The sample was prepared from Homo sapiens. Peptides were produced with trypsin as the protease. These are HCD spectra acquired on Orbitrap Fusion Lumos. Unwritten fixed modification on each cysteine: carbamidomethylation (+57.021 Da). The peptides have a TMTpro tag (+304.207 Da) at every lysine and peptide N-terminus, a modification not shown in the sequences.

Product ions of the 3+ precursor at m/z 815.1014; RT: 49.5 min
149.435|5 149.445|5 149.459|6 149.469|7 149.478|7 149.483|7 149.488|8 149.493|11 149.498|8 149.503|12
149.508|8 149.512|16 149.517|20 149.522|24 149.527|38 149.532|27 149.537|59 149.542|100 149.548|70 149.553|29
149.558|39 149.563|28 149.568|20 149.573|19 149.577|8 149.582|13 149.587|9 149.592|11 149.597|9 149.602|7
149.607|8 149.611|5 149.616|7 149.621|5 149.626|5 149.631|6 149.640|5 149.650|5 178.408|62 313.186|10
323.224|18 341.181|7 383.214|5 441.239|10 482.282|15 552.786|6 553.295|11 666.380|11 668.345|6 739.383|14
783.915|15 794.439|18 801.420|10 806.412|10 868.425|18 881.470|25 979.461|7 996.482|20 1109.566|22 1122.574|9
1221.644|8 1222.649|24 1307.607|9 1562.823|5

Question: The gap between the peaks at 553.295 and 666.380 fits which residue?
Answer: The step is 113.085; leucine or isoleucine (L/I) has residue mass 113.084 and matches it.

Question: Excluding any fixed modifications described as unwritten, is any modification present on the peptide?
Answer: Yes, list oxidation on M2.

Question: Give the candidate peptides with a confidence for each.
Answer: TM(ox)IQSPSGVILQEAADVHAR, probability 0.99

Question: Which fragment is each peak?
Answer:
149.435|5 [?] 149.445|5 [?] 149.459|6 [?] 149.469|7 [?] 149.478|7 [?] 149.483|7 [?] 149.488|8 [?] 149.493|11 [?] 149.498|8 [?] 149.503|12 [?]
149.508|8 [?] 149.512|16 [?] 149.517|20 [?] 149.522|24 [?] 149.527|38 [?] 149.532|27 [?] 149.537|59 [?] 149.542|100 [?] 149.548|70 [?] 149.553|29 [?]
149.558|39 [?] 149.563|28 [?] 149.568|20 [?] 149.573|19 [?] 149.577|8 [?] 149.582|13 [?] 149.587|9 [?] 149.592|11 [?] 149.597|9 [?] 149.602|7 [?]
149.607|8 [?] 149.611|5 [?] 149.616|7 [?] 149.621|5 [?] 149.626|5 [?] 149.631|6 [?] 149.640|5 [?] 149.650|5 [?] 178.408|62 [?] 313.186|10 [?]
323.224|18 [?] 341.181|7 [int(PSGV)] 383.214|5 [y3] 441.239|10 [?] 482.282|15 [y4] 552.786|6 [?] 553.295|11 [b2] 666.380|11 [b3] 668.345|6 [y6] 739.383|14 [y7]
783.915|15 [?] 794.439|18 [b4] 801.420|10 [?] 806.412|10 [?] 868.425|18 [y8] 881.470|25 [b5] 979.461|7 [y9-NH3] 996.482|20 [y9] 1109.566|22 [y10] 1122.574|9 [b8]
1221.644|8 [b9] 1222.649|24 [y11] 1307.607|9 [?] 1562.823|5 [y15]

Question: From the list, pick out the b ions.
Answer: b2, b3, b4, b5, b8 and b9.

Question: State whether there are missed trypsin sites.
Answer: Missed cleavages: none.

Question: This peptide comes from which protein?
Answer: Desmoplakin (DSP, P15924), residues 983 to 1002.

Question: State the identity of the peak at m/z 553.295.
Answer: The signal at m/z 553.295 corresponds to b2, namely the first 2 residues (TM), charge 1+.